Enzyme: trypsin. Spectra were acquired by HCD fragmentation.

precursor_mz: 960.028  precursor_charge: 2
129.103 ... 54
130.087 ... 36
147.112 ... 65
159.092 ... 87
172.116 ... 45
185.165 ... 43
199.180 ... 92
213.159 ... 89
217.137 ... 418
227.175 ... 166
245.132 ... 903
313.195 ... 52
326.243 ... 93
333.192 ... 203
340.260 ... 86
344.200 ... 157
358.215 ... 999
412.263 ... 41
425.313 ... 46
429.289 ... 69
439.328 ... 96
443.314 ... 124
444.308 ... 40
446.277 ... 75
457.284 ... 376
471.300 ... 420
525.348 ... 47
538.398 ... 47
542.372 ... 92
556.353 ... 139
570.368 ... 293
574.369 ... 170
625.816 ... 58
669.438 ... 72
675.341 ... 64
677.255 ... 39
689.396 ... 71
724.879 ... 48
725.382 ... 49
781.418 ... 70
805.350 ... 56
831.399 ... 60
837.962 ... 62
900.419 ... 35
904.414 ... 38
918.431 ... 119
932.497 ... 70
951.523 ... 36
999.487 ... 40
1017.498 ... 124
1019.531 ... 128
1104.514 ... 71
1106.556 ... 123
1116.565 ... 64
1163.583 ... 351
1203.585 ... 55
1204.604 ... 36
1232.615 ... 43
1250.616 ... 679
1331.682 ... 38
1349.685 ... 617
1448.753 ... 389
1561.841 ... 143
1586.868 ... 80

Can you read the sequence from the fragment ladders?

With m/z 960.028 and charge 2+, the precursor has a neutral mass of 1918.041 Da.

From the C-terminus, the y series, with water plus one proton (19.018) as its origin:
y1 147.112: +128.094 = K
y2 333.192: +186.080 = W
y3 446.277: +113.085 = L/I
y4 574.369: +128.092 = K
y5 689.396: +115.027 = D
y7 932.497: +243.101 = possibly D + Q, or E + N, or G + W (order not shown)
y8 1019.531: +87.034 = S
y9 1106.556: +87.025 = S
y10 1163.583: +57.027 = G
y11 1250.616: +87.033 = S
y12 1349.685: +99.069 = V
y13 1448.753: +99.068 = V
y14 1561.841: +113.088 = L/I
Spacing between the final y ion and MH+: 357.21 = an unresolved gap

b series | from N-terminus | start H+ (1.007):
b2 245.132: +244.125 = possibly F + P, or L/I + M (order not shown)
b3 358.215: +113.083 = L/I
b4 471.300: +113.085 = L/I
b5 570.368: +99.068 = V
b6 669.438: +99.070 = V
b? 1586.868: +917.430 = an unresolved gap
Gap from the last b ion to MH+ - H2O: 314.17 = possibly K + W (order not shown)

These singly charged ions give only part of the sequence: [244.125 Da]LLVVSGSS[243.101 Da]DKLWK. L stands for leucine or isoleucine, which have the same mass.

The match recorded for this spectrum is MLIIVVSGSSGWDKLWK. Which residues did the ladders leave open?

Gap 244.125 -> ML (244.125)
Gap 243.101 -> GW (243.101)
Peptide mass: 1918.039 Da (calculated).

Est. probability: 0.99
Peak identities: 129.103 is y1-H2O, 130.087 is y1-NH3, 147.112 is y1, 159.092 is immonium W, 185.165 is IV-CO internal, 199.180 is LI-CO internal, 213.159 is IV internal, 217.137 is a2, 227.175 is LI internal, 245.132 is b2, 326.243 is IIV internal, 333.192 is y2, 340.260 is LII internal, 358.215 is b3, 425.313 is IIVV internal, 439.328 is LIIV internal, 446.277 is y3, 471.300 is b4, 542.372 is a5, 570.368 is b5, 574.369 is y4, 625.816 is y11^2, 669.438 is b6, 675.341 is y12^2, 689.396 is y5, 724.879 is y13^2, 725.382 is y13^2 M+1, 781.418 is y14^2, 837.962 is y15^2, 932.497 is y7, 951.523 is precursor-NH3^2, 1019.531 is y8, 1106.556 is y9, 1163.583 is y10, 1232.615 is y11-H2O, 1250.616 is y11, 1331.682 is y12-H2O, 1349.685 is y12, 1448.753 is y13, 1561.841 is y14, 1586.868 is b15